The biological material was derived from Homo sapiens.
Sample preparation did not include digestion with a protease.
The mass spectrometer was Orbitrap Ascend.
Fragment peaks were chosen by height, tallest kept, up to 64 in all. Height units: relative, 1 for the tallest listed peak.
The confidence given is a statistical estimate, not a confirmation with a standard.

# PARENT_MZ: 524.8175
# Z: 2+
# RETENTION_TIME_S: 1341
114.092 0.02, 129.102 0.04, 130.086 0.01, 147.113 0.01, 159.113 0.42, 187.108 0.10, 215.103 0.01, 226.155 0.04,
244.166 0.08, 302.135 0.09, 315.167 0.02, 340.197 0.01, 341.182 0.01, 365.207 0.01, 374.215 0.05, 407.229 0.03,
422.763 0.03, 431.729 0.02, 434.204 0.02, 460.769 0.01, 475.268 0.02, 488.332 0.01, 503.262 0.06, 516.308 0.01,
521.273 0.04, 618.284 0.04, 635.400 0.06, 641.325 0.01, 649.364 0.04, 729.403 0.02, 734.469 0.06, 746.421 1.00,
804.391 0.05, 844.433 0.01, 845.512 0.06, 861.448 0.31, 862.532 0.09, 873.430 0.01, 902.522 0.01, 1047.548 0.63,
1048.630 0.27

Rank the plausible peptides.
SVQVFGRKK
Chance of being right: 0.99
Also possible: n/a

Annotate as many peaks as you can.
159.11 a2
1048.63 parent
187.11 b2
862.53 y7
635.40 y5
734.47 y6
129.10 y1-H2O
315.17 b3
488.33 y4
130.09 y1-NH3
147.11 y1
902.52 b8
516.31 parent-NH3++
Probably co-isolated: SVDPKNYPK (2+, m/z 524.28): y2 244.17, b3 302.14, y3 407.23, y4 521.27, b6 641.33, y5 649.36, y6 746.42, b7 804.39, y7 861.45